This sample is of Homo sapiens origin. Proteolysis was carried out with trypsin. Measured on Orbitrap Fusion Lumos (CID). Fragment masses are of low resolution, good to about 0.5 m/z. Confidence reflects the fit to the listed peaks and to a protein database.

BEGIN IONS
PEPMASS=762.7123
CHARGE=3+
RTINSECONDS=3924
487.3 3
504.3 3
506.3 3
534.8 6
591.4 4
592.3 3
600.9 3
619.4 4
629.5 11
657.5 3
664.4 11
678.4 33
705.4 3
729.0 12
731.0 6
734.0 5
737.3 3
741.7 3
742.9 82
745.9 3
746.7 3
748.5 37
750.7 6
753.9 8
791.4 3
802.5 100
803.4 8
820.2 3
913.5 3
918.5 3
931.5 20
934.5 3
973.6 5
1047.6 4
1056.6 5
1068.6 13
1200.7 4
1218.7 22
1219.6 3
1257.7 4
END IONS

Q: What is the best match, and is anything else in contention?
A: (+229.16)-FEIEPQSSAHEPGGSLSER
P(correct): 0.99

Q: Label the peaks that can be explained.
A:
802.5  y8
742.9  b11²⁺
748.5  b4
678.4  b10²⁺
1218.7  b9
931.5  y9
1068.6  y10
803.4  y8 iso1
534.8  y10²⁺
973.6  b6
1056.6  b18²⁺
1200.7  b9-H2O
619.4  b3
1047.6  b18-H2O²⁺
705.4  y7
600.9  b9-H2O²⁺
506.3  b2
1219.6  b9 iso1
657.5  y13²⁺
791.4  b12²⁺
913.5  y9-H2O
504.3  y4

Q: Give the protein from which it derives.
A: Transcription factor 20 (TCF20, Q9UGU0), residues 845 to 863.

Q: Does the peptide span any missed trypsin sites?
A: The peptide contains none.

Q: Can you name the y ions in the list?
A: y4, y7, y8, y9, y10 and y13.

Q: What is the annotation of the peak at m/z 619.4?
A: m/z 619.4 = b3; the first 3 residues (FEI), charge 1+.